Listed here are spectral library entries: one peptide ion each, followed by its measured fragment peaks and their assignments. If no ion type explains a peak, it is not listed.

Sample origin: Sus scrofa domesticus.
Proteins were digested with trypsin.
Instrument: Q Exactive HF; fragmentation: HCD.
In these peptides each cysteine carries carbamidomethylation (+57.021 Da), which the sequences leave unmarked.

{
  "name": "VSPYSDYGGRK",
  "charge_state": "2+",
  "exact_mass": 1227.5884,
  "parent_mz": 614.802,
  "ions": [[129.103, 40, "y1-H2O+"], [136.076, 17, "Y immonium"], [159.113, 16, "a2+"], [187.109, 16, "b2+"], [521.754, 71, "y9++"], [565.271, 29, "y10++"], [580.316, 43, "y5+"], [782.376, 100, "y7+"], [945.435, 47, "y8+"], [1042.489, 29, "y9+"]]
}
Confidence in the match: confident, 99%